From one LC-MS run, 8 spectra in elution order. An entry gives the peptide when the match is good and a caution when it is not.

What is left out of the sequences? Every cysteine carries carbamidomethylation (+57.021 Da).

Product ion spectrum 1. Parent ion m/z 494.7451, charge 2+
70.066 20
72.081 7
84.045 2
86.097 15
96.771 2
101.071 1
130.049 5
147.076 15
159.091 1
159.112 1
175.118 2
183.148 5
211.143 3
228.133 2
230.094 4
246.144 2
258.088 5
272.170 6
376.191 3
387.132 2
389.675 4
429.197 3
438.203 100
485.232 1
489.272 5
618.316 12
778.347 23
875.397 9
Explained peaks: none made
Candidate: unidentified

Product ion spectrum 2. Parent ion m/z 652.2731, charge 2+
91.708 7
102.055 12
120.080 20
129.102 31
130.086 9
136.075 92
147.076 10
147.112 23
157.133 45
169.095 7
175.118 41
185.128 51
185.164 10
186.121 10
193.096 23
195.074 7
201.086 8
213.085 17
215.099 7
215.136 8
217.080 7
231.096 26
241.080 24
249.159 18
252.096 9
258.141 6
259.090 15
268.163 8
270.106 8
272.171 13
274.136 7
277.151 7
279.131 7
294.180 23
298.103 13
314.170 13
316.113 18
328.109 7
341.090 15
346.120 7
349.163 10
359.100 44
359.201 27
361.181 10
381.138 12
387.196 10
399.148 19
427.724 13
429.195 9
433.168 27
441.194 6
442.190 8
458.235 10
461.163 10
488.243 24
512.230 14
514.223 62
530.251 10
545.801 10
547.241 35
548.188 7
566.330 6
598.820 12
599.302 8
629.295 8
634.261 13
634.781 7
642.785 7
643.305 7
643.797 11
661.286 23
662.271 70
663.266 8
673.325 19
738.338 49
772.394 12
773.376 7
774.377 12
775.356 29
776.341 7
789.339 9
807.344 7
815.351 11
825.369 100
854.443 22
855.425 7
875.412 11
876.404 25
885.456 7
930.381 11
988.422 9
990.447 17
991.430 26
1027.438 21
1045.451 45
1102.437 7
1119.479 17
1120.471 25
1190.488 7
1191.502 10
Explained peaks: none made
Candidate: unassigned

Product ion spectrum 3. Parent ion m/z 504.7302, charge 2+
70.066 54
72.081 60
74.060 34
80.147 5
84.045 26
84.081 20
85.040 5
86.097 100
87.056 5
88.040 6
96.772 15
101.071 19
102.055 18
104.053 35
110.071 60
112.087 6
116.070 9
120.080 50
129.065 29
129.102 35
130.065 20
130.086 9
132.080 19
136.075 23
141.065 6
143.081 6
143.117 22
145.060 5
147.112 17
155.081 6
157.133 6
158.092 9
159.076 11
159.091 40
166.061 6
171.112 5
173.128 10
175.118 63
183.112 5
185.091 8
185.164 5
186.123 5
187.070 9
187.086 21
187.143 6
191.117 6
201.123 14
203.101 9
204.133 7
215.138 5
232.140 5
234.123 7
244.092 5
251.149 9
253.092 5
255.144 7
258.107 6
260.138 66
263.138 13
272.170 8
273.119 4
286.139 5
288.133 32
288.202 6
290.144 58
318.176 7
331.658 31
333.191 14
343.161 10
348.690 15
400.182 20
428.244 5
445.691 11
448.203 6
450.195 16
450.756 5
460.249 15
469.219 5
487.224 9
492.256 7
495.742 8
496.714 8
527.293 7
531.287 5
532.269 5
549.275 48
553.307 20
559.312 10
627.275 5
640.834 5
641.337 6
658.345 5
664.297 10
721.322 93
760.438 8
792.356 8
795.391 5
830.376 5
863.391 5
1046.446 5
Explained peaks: 175.118 y1 +R, 232.140 y2 +G, 492.256 y4 +PY, 549.275 y5 +G, 664.297 y6 +D, 721.322 y7 +G, 288.133 b2 +TW, 158.092 y1-NH3, 445.691 y8-NH3²⁺, 74.060 a1, 260.138 a2, 70.066 P immonium, 88.040 D immonium, 112.087 R-NH3 immonium, 136.075 Y immonium, 159.091 W immonium
Candidate: TWGDGPYGR (90%)

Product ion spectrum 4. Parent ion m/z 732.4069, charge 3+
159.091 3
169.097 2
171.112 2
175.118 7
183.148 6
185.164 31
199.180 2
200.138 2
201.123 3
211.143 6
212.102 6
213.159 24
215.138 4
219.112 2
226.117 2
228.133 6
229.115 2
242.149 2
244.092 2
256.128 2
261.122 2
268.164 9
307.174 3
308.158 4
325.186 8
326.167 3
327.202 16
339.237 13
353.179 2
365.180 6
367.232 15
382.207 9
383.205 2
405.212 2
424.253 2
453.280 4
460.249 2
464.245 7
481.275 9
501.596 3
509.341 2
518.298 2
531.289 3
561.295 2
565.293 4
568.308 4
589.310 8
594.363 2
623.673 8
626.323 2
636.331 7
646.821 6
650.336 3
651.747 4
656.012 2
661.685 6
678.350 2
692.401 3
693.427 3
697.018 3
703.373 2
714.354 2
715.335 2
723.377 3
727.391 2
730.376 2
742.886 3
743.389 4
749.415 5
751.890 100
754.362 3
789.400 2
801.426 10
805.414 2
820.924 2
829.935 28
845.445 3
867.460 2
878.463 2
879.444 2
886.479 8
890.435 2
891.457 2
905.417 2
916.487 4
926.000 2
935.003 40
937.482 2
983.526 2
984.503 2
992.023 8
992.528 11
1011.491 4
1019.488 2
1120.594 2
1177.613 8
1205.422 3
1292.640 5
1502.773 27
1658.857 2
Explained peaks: none made
Candidate: unidentified

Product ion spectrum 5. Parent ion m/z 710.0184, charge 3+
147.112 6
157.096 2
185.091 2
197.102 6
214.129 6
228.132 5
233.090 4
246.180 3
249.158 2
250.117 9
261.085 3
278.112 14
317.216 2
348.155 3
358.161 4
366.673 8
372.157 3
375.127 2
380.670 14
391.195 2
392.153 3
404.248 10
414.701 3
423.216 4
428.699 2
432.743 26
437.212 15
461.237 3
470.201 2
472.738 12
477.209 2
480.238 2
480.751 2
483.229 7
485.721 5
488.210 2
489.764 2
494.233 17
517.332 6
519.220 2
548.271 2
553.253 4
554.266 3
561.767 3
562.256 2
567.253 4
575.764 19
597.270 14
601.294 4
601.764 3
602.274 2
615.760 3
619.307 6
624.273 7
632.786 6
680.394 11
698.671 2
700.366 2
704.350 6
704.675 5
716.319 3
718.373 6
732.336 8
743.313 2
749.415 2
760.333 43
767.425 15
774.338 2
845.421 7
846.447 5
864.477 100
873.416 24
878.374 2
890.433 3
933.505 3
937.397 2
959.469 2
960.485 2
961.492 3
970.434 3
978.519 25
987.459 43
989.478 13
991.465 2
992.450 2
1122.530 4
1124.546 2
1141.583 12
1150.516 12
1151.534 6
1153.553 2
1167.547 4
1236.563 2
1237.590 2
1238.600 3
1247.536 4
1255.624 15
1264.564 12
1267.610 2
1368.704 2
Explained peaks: none made
Candidate: unassigned

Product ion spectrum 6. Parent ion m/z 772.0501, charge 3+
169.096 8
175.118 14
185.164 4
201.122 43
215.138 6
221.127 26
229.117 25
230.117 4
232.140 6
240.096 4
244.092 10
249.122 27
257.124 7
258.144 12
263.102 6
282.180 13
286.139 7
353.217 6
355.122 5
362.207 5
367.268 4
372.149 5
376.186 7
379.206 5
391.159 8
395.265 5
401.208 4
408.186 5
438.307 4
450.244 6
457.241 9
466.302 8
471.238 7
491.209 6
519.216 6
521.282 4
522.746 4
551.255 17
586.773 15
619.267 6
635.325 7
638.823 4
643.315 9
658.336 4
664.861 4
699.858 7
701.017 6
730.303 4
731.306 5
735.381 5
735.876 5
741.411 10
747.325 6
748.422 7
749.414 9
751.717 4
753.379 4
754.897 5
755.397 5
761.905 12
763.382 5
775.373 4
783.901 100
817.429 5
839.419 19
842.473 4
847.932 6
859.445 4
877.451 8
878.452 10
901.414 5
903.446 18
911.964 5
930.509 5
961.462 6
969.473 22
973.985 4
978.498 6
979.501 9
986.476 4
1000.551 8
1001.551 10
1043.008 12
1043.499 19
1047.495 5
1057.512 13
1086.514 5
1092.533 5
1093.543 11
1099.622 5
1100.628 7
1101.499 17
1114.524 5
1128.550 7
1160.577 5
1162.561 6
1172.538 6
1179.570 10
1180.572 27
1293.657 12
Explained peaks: none made
Candidate: no peptide assigned

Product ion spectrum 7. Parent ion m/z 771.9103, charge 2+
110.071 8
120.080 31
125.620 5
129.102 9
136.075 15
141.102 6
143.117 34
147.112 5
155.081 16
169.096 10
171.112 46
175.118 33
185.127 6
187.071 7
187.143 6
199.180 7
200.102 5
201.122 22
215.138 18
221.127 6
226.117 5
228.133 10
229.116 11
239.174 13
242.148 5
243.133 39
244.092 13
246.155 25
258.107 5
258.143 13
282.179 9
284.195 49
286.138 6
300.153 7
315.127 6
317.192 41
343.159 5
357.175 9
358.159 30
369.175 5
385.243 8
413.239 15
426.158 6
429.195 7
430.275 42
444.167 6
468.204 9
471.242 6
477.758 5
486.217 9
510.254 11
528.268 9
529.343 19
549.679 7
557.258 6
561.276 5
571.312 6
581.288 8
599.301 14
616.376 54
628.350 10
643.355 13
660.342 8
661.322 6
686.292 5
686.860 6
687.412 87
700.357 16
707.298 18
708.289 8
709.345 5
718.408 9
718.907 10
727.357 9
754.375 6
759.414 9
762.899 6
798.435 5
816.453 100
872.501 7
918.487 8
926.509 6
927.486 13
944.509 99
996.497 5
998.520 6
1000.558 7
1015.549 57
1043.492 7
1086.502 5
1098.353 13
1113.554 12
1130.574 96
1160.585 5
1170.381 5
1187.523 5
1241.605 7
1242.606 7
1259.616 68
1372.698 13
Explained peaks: none made
Candidate: no peptide assigned

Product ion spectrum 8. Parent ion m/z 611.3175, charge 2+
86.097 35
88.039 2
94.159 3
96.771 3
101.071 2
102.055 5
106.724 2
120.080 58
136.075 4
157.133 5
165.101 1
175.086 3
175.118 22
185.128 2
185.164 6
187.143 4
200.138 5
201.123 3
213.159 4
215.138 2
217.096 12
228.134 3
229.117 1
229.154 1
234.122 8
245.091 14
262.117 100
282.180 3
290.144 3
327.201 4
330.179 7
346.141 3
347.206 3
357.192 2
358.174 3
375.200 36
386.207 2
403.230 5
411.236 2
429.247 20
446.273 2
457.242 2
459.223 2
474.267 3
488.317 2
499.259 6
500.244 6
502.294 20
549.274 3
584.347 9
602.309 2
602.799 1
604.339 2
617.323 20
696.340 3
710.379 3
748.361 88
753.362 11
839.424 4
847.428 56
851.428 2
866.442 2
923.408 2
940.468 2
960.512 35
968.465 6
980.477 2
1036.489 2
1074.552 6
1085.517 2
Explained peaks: none made
Candidate: unassigned

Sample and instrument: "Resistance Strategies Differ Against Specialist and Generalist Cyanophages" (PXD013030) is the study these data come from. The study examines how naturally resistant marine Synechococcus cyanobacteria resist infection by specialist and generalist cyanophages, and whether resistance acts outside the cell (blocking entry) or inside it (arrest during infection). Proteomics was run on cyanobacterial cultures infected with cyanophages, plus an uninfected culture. The sample: organism: Synechococcus; treatment: cyanophage infection. Peptides were produced with trypsin as the protease. Fragment spectra were generated by HCD and measured on Q Exactive.